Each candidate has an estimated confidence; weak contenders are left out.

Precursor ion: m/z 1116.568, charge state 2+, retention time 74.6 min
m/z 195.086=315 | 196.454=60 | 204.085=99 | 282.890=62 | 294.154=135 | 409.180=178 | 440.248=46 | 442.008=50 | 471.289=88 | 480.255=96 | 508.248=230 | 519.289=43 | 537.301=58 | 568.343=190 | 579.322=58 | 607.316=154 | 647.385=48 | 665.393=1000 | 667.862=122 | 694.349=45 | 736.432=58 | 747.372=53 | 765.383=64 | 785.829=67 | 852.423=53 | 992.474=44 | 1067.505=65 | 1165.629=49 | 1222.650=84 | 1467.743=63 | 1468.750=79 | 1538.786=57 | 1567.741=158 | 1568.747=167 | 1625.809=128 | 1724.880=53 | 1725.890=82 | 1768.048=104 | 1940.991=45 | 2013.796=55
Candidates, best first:
#1 GHVDVVSASSAGPANFAPPPVQK, good, 90%
Molecular formula: C99H154N28O31
Share of listed intensity explained: 82%
Cleavages seen: 14 of 22
Protein: Calpastatin (cast, A0A671UB59)
Protein positions: 322-344
Observed mass: 2231.121 Da
Residues the ladder does not order: G1-H2, S10-A11, P13-F16, P20-K23
Fragment ions: y4 = 471.29, y5 = 568.34, y6 = 665.39, y7 = 736.43, y11 = 1165.63, y12 = 1222.65, y15 = 1467.74, y16 = 1538.79, y17 = 1625.81, y18 = 1724.88, b2 = 195.09, b3 = 294.15, b4 = 409.18, b5 = 508.25, b6 = 607.32, b7 = 694.35, b8 = 765.38, b9 = 852.42, b12 = 1067.51, b17 = 1567.74, b8-H2O = 747.37, b11-H2O = 992.47, a5 = 480.26, a6 = 579.32, PPPVQ internal = 519.29, y15 13C = 1468.75, b17 13C = 1568.75, y18 13C = 1725.89

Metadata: Sample organism: Sparus aurata. The sample: material: skin mucus; treatment: hypoxia. The proteins were cleaved with trypsin. Analysis was carried out on Q Exactive.